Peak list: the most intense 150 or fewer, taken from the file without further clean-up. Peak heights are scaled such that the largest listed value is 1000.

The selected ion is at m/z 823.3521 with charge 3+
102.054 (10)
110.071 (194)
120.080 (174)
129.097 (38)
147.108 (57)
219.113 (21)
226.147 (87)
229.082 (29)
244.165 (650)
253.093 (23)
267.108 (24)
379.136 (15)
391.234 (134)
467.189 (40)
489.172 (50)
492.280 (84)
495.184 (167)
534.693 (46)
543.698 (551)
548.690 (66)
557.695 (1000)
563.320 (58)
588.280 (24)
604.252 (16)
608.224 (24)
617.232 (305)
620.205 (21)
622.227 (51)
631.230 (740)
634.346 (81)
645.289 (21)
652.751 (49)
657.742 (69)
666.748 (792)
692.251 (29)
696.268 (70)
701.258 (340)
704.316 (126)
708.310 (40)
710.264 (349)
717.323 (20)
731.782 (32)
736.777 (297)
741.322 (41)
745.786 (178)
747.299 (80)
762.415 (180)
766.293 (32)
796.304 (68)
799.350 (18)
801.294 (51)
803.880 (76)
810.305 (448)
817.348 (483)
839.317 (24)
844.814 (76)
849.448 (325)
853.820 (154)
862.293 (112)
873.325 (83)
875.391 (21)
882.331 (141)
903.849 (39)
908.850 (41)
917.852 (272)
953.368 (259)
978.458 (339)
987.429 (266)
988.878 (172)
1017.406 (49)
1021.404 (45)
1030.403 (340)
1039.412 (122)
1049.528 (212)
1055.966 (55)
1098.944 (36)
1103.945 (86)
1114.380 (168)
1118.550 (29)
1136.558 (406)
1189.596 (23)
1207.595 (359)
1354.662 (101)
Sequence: [Acetyl]-ADEHHDDDHFASAESGAAATFPK
Reliability: 99%
Next best: nothing close
Molecular formula: C105H146N30O40 | Error: +1.3 ppm | Explained intensity: 82% | Bonds covered: 17 of 22 | Protein's organism: Heligmosomoides polygyrus | Precursor neutral mass: 2467.034 Da | Order taken from the database: A1-D2, H5-D7, D8-H9, P22-K23
Fragment ions: 244.17 [y2] | 391.23 [y3] | 492.28 [y4] | 563.32 [y5] | 762.42 [y8] | 849.45 [y9] | 1049.53 [y11] | 1136.56 [y12] | 1207.60 [y13] | 1354.66 [y14] | 803.88 [y16++] | 987.43 [y19++] | 1055.97 [y20++] | 704.32 [y20+++] | 229.08 [b2] | 495.18 [b4] | 862.29 [b7] | 1114.38 [b9] | 557.70 [b9++] | 631.23 [b10++] | 666.75 [b11++] | 710.26 [b12++] | 745.79 [b13++] | 810.31 [b14++] | 853.82 [b15++] | 882.33 [b16++] | 917.85 [b17++] | 953.37 [b18++] | 988.88 [b19++] | 1039.41 [b20++] | 1118.55 [y12-H2O] | 1189.60 [y13-H2O] | 548.69 [b9-H2O++] | 622.23 [b10-H2O++] | 657.74 [b11-H2O++] | 701.26 [b12-H2O++] | 736.78 [b13-H2O++] | 801.29 [b14-H2O++] | 844.81 [b15-H2O++] | 873.33 [b16-H2O++] | 908.85 [b17-H2O++] | 1030.40 [b20-H2O++] | 1103.95 [b21-H2O++] | 467.19 [a4] | 817.35 [precursor-H2O+++] | 219.11 [int. FA] | 253.09 [int. HD] | 267.11 [int. EH] | 102.05 [imm E] | 110.07 [imm H] | 120.08 [imm F]

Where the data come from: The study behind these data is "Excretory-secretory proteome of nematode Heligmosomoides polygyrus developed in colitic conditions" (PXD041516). Derived from Heligmosomoides polygyrus bakeri. Recorded for this sample: material: excretory-secretory products; time: L4 stage (6 days post infection). Digest: trypsin. Spectra were acquired on LTQ Orbitrap Elite.